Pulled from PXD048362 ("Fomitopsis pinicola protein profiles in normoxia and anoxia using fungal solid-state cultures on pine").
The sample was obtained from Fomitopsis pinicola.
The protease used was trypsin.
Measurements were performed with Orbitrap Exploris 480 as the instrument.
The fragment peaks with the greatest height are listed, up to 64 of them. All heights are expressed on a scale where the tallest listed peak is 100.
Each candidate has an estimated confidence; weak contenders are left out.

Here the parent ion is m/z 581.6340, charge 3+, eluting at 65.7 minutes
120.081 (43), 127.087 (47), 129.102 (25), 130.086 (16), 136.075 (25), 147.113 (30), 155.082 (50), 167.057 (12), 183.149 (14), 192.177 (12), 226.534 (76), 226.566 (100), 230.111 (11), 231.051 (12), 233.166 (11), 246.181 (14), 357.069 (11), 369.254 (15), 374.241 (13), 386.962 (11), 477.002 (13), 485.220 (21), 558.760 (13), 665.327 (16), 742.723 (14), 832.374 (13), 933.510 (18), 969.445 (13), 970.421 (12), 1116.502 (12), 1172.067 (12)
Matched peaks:
* 120.081 = immonium F
* 127.087 = a2
* 129.102 = y1-H2O
* 130.086 = y1-NH3
* 147.113 = y1
* 155.082 = b2
* 246.181 = y2
* 374.241 = LFL internal
* 485.220 = y8 2+
* 558.760 = y9 2+
* 832.374 = y7
* 969.445 = y8
* 1116.502 = y9
Leading candidate: GPLFLVFHDNNQDVK [90%]
Mods: none
Elemental formula: C80H119N21O23
Calculated monoisotopic mass: 1741.8788 Da
Matched intensity: 44%
Bond coverage: 6 of 14
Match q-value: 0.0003
Observed mass: 1741.880 Da
Order taken from the database: G1-P2, L3-V6, D9-D13